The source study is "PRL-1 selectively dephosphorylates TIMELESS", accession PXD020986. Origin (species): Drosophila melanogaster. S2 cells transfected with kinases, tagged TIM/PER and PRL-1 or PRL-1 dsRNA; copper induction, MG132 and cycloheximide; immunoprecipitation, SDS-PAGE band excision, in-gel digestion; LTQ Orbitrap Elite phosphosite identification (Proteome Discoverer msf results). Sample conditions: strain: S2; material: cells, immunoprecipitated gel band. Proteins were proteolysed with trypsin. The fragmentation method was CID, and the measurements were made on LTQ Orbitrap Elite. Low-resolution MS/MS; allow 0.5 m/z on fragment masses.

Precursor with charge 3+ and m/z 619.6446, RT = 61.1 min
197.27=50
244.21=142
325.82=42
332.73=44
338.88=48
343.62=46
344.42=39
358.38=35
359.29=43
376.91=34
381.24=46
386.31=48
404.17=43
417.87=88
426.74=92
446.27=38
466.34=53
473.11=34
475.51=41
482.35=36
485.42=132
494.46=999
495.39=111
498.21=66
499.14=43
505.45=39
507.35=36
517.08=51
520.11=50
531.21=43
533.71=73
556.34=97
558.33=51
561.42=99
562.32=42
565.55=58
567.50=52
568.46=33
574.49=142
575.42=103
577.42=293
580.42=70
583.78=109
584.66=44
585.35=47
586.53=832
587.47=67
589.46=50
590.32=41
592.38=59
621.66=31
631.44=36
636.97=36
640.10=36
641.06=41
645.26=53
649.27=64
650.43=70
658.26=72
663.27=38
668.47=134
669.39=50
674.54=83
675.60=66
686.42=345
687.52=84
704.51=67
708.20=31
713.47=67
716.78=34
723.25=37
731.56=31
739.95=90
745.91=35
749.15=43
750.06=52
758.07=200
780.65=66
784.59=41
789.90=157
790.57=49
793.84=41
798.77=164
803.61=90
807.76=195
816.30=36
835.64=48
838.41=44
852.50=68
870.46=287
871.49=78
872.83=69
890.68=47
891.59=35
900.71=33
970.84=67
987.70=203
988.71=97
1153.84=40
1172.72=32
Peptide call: AHAM(+15.99)ASTPSPSEIFAVPK
Match confidence: confident, 98%
Modifications: oxidation on M4
Theoretical neutral mass: 1855.9138 Da
Mass error: -1.0 ppm
Share of listed intensity explained: 50%
Backbone bonds with an ion: 9 of 17
From protein: Protein timeless (tim, P49021)
Organism: Drosophila melanogaster
Measured neutral mass: 1855.912 Da
Annotation: 244.21: y2, 561.42: y5, 674.54: y6, 803.61: y7, 987.70: y9, 494.46: y9(2+), 586.53: y11(2+), 636.97: y12(2+), 498.21: b5, 585.35: b6, 686.42: b7, 870.46: b9, 758.07: b15(2+), 807.76: b16(2+), 485.42: y9-H2O(2+), 577.42: y11-H2O(2+), 426.74: b9-H2O(2+), 562.32: y5 iso1, 687.52: b7 iso1, 871.49: b9 iso1, 988.71: y9 iso1